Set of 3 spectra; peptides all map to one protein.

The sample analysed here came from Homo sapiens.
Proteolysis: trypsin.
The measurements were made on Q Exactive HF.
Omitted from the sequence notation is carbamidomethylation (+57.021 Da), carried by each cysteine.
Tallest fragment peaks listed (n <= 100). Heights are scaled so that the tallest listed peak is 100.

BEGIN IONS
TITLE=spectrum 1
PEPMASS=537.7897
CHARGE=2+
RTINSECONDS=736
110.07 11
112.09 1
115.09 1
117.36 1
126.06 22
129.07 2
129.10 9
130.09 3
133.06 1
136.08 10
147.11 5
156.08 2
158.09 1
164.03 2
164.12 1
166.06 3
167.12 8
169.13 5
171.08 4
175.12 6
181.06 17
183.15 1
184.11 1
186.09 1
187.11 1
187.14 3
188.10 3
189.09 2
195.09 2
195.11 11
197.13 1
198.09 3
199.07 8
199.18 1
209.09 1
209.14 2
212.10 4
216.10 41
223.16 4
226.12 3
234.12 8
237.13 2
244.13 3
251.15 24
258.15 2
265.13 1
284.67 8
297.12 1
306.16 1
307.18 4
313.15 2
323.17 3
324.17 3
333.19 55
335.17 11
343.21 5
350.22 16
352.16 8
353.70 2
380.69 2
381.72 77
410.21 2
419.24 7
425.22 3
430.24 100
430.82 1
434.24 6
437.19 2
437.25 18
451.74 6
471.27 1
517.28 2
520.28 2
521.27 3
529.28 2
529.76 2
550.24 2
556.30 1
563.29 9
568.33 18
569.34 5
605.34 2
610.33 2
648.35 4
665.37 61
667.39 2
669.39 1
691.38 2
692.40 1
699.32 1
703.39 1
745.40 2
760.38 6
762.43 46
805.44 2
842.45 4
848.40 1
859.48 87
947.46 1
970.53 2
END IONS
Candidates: {"SQPPPPQPAR": "99%"}
Marked peaks:
R-17 immonium 112.09
y1-17 158.09
PP-28 internal 167.12
y1 175.12
a2 188.10
PP internal 195.11
b2-18 198.09
b2-17 199.07
b2 216.10
QP internal 226.12
y5^2 284.67
b3 313.15
QPP internal 323.17
y6^2 333.19
y3 343.21
y7^2 381.72
b4 410.21
y8^2 430.24
y4 471.27
PPPPQ internal 517.28
precursor-17^2 529.28
y5 568.33
y6-17 648.35
y6 665.37
y7-17 745.40
y7 762.43
y8-17 842.45
y8 859.48

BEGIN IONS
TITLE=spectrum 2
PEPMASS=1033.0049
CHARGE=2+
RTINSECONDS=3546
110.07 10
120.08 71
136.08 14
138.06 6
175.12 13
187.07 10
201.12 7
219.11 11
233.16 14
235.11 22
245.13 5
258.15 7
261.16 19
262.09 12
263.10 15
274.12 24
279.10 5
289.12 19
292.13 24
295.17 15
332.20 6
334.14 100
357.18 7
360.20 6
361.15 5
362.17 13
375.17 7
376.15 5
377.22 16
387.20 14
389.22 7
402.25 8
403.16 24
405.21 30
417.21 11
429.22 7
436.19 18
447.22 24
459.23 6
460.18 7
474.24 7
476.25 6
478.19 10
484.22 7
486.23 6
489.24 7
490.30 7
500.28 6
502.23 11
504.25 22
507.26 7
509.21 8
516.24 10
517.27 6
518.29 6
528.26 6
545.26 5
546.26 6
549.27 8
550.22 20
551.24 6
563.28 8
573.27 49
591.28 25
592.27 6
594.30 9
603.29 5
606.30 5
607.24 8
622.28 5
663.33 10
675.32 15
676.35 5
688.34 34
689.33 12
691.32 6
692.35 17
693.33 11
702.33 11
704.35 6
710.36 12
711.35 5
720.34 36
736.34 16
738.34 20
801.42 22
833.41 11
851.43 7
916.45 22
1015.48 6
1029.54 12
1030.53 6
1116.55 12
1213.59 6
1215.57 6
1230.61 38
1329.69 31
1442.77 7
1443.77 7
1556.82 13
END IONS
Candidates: {"DFVM(+15.99)NLVNSLDIGNDNIR": "99%"}
Marked peaks:
F immonium 120.08
y1 175.12
a2 235.11
b2 263.10
VM(+15.99)N internal 361.15
b3 362.17
M(+15.99)NL internal 375.17
y3 402.25
VM(+15.99)NL internal 474.24
b4 509.21
y4 517.27
y6 688.34
b6 736.34
y7 801.42
y8 916.45
y9 1029.54
y10 1116.55
y11-17 1213.59
y11 1230.61
y12 1329.69
y13 1442.77
y13 13C 1443.77
y14 1556.82

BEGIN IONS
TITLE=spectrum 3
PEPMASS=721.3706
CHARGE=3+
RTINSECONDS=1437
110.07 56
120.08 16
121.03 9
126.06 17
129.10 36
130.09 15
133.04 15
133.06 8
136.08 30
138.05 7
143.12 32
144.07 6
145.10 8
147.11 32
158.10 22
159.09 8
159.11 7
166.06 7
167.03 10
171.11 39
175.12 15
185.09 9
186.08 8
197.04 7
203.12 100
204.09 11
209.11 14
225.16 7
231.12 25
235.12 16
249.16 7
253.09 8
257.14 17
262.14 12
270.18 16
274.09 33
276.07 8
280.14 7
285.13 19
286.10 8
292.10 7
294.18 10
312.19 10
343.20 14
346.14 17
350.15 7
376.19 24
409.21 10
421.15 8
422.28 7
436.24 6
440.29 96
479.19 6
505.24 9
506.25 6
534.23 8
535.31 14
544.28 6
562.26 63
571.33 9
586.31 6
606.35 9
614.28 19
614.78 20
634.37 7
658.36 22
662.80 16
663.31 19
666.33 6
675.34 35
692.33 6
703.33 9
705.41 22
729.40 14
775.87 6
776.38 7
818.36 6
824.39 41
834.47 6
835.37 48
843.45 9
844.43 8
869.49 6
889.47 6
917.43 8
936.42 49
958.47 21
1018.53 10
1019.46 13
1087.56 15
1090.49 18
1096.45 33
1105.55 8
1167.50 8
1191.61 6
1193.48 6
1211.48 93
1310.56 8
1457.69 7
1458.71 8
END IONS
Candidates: {"VAVVQHAPSESVDNASMPPVK": "99%"}
Marked peaks:
H immonium 110.07
y1-18 129.10
y1-17 130.09
a2 143.12
y1 147.11
b2 171.11
b3 270.18
PPV internal 294.18
y4-18 422.28
b9-18^2 436.24
y4 440.29
b11-18^2 544.28
y5 571.33
b6 634.37
y6 658.36
b7 705.41
y7 729.40
y16-18^2 824.39
y8 843.45
b9 889.47
y9 958.47
b10 1018.53
b11-18 1087.56
b11 1105.55
y14 1457.69

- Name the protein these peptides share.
  Collagen alpha-3(VI) chain (COL6A3, P12111).